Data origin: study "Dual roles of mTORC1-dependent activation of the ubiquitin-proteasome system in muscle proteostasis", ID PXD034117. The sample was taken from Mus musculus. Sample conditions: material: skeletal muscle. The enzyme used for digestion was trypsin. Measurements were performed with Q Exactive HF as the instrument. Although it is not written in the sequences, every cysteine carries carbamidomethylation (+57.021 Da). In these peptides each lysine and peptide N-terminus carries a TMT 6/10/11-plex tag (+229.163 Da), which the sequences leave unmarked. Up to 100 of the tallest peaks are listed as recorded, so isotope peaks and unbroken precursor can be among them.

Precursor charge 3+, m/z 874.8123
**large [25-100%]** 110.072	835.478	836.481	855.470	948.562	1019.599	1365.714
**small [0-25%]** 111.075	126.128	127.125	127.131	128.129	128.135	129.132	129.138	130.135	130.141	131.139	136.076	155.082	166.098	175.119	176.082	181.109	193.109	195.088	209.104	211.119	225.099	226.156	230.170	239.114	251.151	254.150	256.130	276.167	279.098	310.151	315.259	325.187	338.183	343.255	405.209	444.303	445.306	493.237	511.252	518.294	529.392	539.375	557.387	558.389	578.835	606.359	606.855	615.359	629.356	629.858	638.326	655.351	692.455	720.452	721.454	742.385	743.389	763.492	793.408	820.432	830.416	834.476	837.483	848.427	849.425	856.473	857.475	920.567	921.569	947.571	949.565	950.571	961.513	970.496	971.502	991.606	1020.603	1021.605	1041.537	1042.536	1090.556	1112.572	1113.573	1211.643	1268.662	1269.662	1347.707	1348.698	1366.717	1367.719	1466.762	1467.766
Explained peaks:
m/z 175.119: y1
m/z 276.167: y2
m/z 405.209: y3
m/z 518.294: y4
m/z 655.351: y5
m/z 742.385: y6
m/z 855.470: y7
m/z 970.496: y8
m/z 1041.537: y9
m/z 1112.572: y10
m/z 1211.643: y11
m/z 1268.662: y12
m/z 1365.714: y13
m/z 1466.762: y14
m/z 343.255: b1
m/z 444.303: b2
m/z 557.387: b3
m/z 720.452: b4
m/z 835.478: b5
m/z 948.562: b6
m/z 1019.599: b7
m/z 578.835: b8++
m/z 629.356: b9++
m/z 638.326: y5-NH3
m/z 1347.707: y13-H2O
m/z 1348.698: y13-NH3
m/z 793.408: y15-H2O++
m/z 539.375: b3-H2O
m/z 315.259: a1
m/z 529.392: a3
m/z 692.455: a4
m/z 920.567: a6
m/z 991.606: a7
m/z 155.082: int. PG
m/z 181.109: int. AH-CO
m/z 209.104: int. AH
m/z 211.119: int. HT-CO
m/z 225.099: int. SH
m/z 239.114: int. HT
m/z 251.151: int. HI
m/z 254.150: int. PGV
m/z 256.130: int. TPG
m/z 279.098: int. YD
m/z 310.151: int. AHT
m/z 325.187: int. PGVA
m/z 338.183: int. LSH
m/z 511.252: int. PGVAAD
m/z 110.072: H immonium
m/z 136.076: Y immonium
m/z 230.170: cleaved tag
m/z 126.128: reporter
m/z 127.125: reporter
m/z 127.131: reporter
m/z 128.129: reporter
m/z 128.135: reporter
m/z 129.132: reporter
m/z 129.138: reporter
m/z 130.135: reporter
m/z 130.141: reporter
m/z 131.139: reporter
m/z 111.075: H immonium iso1
m/z 445.306: b2 iso1
m/z 558.389: b3 iso1
m/z 629.858: b9++ iso1
m/z 721.454: b4 iso1
m/z 743.389: y6 iso1
m/z 836.481: b5 iso1
m/z 837.483: b5 iso2
m/z 856.473: y7 iso1
m/z 857.475: y7 iso2
m/z 921.569: a6 iso1
m/z 949.565: b6 iso1
m/z 950.571: b6 iso2
m/z 971.502: y8 iso1
m/z 1020.603: b7 iso1
m/z 1021.605: b7 iso2
m/z 1042.536: y9 iso1
m/z 1113.573: y10 iso1
m/z 1269.662: y12 iso1
m/z 1366.717: y13 iso1
m/z 1367.719: y13 iso2
m/z 1467.766: y14 iso1
Suggested sequence: LTLYDIAHTPGVAADLSHIETR
Chance of being right: 0.99
Mods: only the fixed ones | Molecular formula: C114[13C]4H189N30[15N]O36 | Mass error: +5.1 ppm | Bonds covered: 21 of 21 | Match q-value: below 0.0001 | Taxon: Mus musculus | Observed mass: 2621.415 Da | Residues whose order the peaks leave open: none